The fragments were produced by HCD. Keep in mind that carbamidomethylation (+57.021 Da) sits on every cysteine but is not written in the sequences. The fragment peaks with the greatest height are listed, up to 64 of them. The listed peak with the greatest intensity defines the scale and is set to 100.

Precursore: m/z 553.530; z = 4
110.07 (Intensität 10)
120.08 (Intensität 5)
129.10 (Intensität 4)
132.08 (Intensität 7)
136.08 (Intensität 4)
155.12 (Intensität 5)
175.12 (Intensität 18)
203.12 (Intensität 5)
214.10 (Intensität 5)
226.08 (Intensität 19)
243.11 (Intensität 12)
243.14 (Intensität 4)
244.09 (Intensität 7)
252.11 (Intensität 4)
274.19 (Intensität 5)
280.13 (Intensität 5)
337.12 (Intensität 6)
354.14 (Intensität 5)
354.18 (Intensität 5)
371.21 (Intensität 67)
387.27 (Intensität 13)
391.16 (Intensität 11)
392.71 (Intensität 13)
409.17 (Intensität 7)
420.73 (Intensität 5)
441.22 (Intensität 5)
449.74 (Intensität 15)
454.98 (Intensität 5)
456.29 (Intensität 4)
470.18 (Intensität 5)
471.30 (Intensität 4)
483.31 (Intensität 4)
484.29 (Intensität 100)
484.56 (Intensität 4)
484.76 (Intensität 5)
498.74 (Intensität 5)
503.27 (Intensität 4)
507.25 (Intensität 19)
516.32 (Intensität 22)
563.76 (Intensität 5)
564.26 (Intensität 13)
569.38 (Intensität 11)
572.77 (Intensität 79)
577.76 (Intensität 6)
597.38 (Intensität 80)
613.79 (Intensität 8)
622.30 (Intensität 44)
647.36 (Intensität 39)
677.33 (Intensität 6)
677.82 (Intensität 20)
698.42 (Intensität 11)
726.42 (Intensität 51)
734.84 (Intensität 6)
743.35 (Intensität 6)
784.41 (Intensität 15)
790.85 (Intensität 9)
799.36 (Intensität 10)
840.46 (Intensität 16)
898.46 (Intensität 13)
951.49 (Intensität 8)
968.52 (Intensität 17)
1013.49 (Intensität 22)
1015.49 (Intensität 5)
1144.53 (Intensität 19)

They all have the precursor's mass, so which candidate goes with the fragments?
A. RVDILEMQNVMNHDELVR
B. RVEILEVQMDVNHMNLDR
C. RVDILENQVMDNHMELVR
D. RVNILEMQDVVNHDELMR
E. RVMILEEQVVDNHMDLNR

RVDILENQVMDNHMELVR, option C. Count the b and y ions that match: 13 for A, 2 for B, 23 for C, 4 for D and 1 for E.

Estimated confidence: 90%
Matched peaks: 110.07 = immonium H, 175.12 = y1, 226.08 = EN-H2O internal, 243.11 = NQ internal, 243.14 = LE internal, 244.09 = EN internal, 252.11 = NH internal, 274.19 = y2, 354.18 = b3-NH3, 371.21 = b3, 387.27 = y3, 392.71 = y6 2+, 420.73 = b7 2+, 441.22 = y7-NH3 2+, 449.74 = y7 2+, 456.29 = a4, 484.29 = b4, 484.76 = b8 2+, 498.74 = y8-NH3 2+, 507.25 = y8 2+, 516.32 = y4, 563.76 = y9-H2O 2+, 564.26 = y9-NH3 2+, 569.38 = a5, 572.77 = y9 2+, 597.38 = b5, 613.79 = y10-NH3 2+, 622.30 = y10 2+, 647.36 = y5, 677.33 = y11-H2O 2+, 677.82 = y11-NH3 2+, 698.42 = a6, 726.42 = b6, 734.84 = y12-NH3 2+, 743.35 = y12 2+, 784.41 = y6, 799.36 = y13-NH3 2+, 840.46 = b7, 898.46 = y7, 951.49 = b8-NH3, 968.52 = b8, 1013.49 = y8, 1144.53 = y9